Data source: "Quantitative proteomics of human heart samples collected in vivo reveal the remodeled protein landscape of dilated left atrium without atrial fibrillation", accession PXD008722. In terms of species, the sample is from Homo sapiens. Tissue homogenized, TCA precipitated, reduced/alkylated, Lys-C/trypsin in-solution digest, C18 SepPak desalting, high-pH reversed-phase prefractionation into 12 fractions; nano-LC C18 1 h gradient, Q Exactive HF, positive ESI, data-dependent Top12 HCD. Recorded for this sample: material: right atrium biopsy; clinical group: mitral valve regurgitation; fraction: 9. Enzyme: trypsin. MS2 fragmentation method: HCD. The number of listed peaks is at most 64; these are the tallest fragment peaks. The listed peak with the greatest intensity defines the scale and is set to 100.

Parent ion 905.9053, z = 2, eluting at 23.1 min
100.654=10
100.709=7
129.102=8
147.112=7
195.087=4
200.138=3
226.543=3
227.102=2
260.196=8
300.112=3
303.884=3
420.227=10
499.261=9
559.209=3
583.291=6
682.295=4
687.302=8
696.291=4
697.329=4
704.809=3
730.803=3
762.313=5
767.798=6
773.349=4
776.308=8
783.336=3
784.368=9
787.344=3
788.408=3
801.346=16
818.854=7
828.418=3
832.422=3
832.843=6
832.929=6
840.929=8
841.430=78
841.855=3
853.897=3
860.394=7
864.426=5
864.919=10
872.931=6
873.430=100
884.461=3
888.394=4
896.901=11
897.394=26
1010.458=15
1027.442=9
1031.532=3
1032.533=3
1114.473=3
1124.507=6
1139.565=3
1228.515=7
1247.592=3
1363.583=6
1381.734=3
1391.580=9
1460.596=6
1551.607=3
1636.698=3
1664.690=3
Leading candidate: C[Pyro-carbamidomethyl]RVC[Carbamidomethyl]KNPESNYC[Carbamidomethyl]LK, probability 75%; else another sequence or form, probability 25%
Observed mass: 1809.796 Da
Peak annotations:
129.102	y1-H2O+
147.112	y1+
260.196	y2+
300.112	b2+
420.227	y3+
559.209	b4+
583.291	y4+
687.302	b5+
696.291	b11++
697.329	y5+
767.798	b12-NH3++
773.349	a6+
776.308	b12++
783.336	b6-H2O+
784.368	y6+
801.346	b6+
832.843	b13++
896.901	p-H2O++
897.394	p-NH3++
1010.458	y8+
1027.442	b8+
1114.473	b9+
1124.507	y9+
1228.515	b10+
1363.583	a11+
1391.580	b11+
1551.607	b12+
1636.698	a13+
1664.690	b13+